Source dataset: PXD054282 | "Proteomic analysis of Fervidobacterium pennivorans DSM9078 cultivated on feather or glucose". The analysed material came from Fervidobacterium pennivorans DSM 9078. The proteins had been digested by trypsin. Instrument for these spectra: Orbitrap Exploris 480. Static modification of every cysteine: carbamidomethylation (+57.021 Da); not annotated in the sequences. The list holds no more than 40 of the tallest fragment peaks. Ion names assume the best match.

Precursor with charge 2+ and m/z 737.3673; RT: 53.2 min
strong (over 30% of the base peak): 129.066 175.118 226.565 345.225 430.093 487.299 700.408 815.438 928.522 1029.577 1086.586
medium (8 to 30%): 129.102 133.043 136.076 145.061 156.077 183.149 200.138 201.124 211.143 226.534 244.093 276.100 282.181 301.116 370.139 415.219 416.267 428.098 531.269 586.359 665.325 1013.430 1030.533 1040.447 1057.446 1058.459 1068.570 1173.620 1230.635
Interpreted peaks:
- 175.118: y1 +R
- 345.225: y3 +GI
- 416.267: y4 +A
- 487.299: y5 +A
- 586.359: y6 +V
- 700.408: y7 +N
- 815.438: y8 +D
- 928.522: y9 +L
- 1029.577: y10 +T
- 1086.586: y11 +G
- 1173.620: y12 +S
- 1230.635: y13 +G
- 129.066: b2 +GA
- 244.093: b3 +D
- 301.116: b4 +G
- 1058.459: b12
- 1068.570: y11-H2O
- 370.139: b5-H2O
- 1040.447: b12-H2O
- 145.061: internal GS
Candidate peptides:
#1 GADGSGTLDNVAAGIR, 0.99
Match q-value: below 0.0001
Taxon: Fervidobacterium pennivorans
Measured neutral mass: 1472.720 Da
Specificity: one end was not made by the enzyme
Stretches of unproven order: G1-A2, G14-I15